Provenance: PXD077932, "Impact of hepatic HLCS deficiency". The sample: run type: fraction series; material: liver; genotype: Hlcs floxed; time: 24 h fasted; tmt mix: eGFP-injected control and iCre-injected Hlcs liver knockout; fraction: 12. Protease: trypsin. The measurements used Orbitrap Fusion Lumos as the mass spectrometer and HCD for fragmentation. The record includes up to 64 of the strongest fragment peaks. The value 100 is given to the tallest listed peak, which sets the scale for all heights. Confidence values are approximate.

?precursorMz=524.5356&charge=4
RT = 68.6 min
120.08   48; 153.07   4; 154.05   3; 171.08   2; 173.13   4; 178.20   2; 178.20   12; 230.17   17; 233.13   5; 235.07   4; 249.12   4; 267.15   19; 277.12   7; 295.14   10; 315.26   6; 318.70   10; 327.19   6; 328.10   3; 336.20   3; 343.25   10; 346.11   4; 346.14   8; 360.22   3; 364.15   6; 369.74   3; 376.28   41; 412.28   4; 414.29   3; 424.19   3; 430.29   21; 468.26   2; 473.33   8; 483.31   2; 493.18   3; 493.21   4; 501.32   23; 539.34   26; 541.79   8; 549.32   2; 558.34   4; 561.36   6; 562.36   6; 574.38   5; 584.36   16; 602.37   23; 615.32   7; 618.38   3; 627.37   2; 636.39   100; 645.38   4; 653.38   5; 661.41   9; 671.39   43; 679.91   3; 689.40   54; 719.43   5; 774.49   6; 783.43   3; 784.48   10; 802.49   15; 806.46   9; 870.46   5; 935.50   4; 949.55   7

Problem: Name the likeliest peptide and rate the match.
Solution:
- [+229.1629]-ISATSIFFESM[+15.9949]PYK[+229.1629] [secure, 99%]

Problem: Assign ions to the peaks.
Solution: imm F (120.08); whole tag (230.17); internal SM[+15.9949] (235.07); internal FE-CO (249.12); internal FF-CO (267.15); internal FE (277.12); internal FF (295.14); a1 (315.26); y3^2 (318.70); b1 (343.25); internal FES-H2O (346.14); internal FES (364.15); y1 (376.28); b2-H2O (412.28); internal FFE (424.19); b2 (430.29); a3 (473.33); b3-H2O (483.31); b3 (501.32); y2 (539.34); a4 (574.38); b4-H2O (584.36); b4 (602.37); y3-H2O (618.38); y3 (636.39); a5 (661.41); b5-H2O (671.39); b5 (689.40); y4-CH4SO (719.43); a6 (774.49); y4 (783.43); b6-H2O (784.48); b6 (802.49); y5-CH4SO (806.46); y5 (870.46); y6-CH4SO (935.50); b7 (949.55)